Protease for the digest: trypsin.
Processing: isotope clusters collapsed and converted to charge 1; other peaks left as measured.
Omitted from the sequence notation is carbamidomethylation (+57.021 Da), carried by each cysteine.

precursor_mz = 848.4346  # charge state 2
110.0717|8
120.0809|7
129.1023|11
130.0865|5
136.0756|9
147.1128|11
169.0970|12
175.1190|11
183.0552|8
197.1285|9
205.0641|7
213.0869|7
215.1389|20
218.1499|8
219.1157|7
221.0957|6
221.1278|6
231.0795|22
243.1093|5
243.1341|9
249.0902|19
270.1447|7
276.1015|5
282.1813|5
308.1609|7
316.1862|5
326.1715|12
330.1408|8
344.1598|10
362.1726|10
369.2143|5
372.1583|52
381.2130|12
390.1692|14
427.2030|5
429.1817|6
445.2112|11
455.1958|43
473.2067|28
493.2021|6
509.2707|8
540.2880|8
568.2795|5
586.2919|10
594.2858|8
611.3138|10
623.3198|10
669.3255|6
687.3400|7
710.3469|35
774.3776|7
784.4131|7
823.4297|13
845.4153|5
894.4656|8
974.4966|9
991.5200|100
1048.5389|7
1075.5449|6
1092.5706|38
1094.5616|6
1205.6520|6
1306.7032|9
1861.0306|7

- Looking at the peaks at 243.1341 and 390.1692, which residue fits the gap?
  The spacing of 147.0351 matches methionine (M) with oxidation, whose residue mass is 147.0354.

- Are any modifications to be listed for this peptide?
  Yes, this peptide has oxidation on M3.

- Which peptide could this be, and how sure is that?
  ELM(ox)TLTPAISNQYAK
ID confidence: 99%

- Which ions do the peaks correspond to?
  * 129.1023 = y1-H2O
* 130.0865 = y1-NH3
* 136.0756 = Imm-Y
* 147.1128 = y1
* 169.0970 = internal PA
* 215.1389 = a2
* 218.1499 = y2
* 221.0957 = internal M(ox)T-CO
* 231.0795 = internal M(ox)T-H2O
* 243.1093 = internal NQ
* 243.1341 = b2
* 249.0902 = internal M(ox)T
* 270.1447 = internal TPA
* 282.1813 = internal PAI
* 316.1862 = internal TLT
* 326.1715 = b3-CH4SO
* 330.1408 = internal SNQ
* 362.1726 = a3
* 369.2143 = internal PAIS
* 372.1583 = b3-H2O
* 381.2130 = y3
* 390.1692 = b3
* 473.2067 = b4-H2O
* 493.2021 = internal SNQY
* 509.2707 = y4
* 586.2919 = b5-H2O
* 611.3138 = internal PAISNQ
* 623.3198 = y5
* 687.3400 = b6-H2O
* 710.3469 = y6
* 823.4297 = y7
* 894.4656 = y8
* 974.4966 = y9-NH3
* 991.5200 = y9
* 1075.5449 = y10-NH3
* 1092.5706 = y10
* 1205.6520 = y11
* 1306.7032 = y12

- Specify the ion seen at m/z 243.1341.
  m/z 243.1341 is due to b2, that is, the first 2 residues (EL), charge 1+.

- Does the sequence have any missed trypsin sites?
  Zero.

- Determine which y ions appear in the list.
  y1, y2, y3, y4, y5, y6, y7, y8, y9, y10, y11 and y12.

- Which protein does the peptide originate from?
  Protein mahjong (LOC118278579, A0A9R0E6Q5, Spodoptera frugiperda), residues 1179 to 1193 (other genes whose proteins hold it: 2).